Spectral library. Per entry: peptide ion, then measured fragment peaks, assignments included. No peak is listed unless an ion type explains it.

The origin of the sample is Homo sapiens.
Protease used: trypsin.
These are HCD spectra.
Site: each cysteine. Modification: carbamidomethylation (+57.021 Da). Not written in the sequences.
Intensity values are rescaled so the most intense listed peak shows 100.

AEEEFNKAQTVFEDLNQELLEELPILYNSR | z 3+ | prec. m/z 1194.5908
175.118 2 y1
262.148 2 y2
372.152 2 internal NQE
376.192 12 y3
392.145 2 internal FED
539.256 17 y4
652.339 14 y5
844.460 3 y7-H2O
845.454 3 y7-NH3
848.385 3 b7
862.474 100 y7
919.419 2 b8
975.560 21 y8
997.461 6 b17(2+)
1047.478 7 b9
1053.472 2 b18-NH3(2+)
1086.587 2 y9-H2O
1104.602 21 y9
1229.573 2 b11-H2O
1230.561 2 b11-NH3
1231.562 3 b11-NH3+i
1233.643 24 y10
1247.578 12 b11
1346.731 15 y11
1459.802 8 y12
1588.859 3 y13
Match confidence: 0.99

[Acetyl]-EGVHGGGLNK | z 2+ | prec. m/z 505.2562
110.071 72 Imm-H
129.102 100 y1-H2O
130.086 19 y1-NH3
144.065 11 a1
147.113 57 y1
211.071 26 b2-H2O
229.082 45 b2
244.129 24 y2-NH3
261.155 41 y2
300.157 8 a3
341.685 83 y7(2+)
419.732 22 y9(2+)
437.215 11 a4
447.199 12 b4-H2O
465.209 22 b4
488.284 9 y5
496.251 84 p-H2O(2+)
522.232 14 b5
545.303 71 y6
618.268 19 b7-H2O
636.269 39 b7
682.363 57 y7
721.363 18 a8
731.350 15 b8-H2O
749.356 47 b8
781.427 10 y8
835.407 8 a9
845.396 11 b9-H2O
846.384 15 b9-NH3
863.408 15 b9
Match confidence: 0.99